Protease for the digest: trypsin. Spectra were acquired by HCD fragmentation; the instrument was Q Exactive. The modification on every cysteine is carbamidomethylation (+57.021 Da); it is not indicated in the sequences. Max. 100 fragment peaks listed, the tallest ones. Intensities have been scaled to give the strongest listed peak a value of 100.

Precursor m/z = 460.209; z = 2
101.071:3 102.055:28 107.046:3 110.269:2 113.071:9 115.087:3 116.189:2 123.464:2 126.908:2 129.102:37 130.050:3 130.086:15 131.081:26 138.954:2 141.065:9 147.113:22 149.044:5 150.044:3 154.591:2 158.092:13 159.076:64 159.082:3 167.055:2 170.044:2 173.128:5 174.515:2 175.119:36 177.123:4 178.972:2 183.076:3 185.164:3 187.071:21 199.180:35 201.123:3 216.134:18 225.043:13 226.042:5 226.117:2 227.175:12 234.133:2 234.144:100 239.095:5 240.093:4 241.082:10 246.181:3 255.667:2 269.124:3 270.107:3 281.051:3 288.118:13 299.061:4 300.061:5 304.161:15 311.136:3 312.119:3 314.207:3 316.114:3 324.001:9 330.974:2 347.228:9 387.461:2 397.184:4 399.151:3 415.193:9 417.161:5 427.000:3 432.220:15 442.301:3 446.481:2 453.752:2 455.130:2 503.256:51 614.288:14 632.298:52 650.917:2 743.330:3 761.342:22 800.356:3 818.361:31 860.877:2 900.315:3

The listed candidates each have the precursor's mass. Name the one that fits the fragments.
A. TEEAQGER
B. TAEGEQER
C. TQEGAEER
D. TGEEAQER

Chosen: D (TGEEAQER). b and y ions matched: 3 for A, 4 for B, 3 for C and 10 for D.

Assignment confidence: very high, 99%
Ion assignments: 159.08: b2 | 632.30: y5 | 503.26: y4 | 175.12: y1 | 818.36: y7 | 102.06: imm(E) | 131.08: a2 | 761.34: y6 | 187.07: int GE | 432.22: y3 | 304.16: y2 | 614.29: y5-18 | 288.12: b3 | 158.09: y1-17 | 415.19: y3-17 | 141.07: b2-18 | 417.16: b4 | 101.07: imm(Q) | 800.36: y7-18 | 399.15: b4-18 | 270.11: b3-18 | 743.33: y6-18 | 316.11: int GEE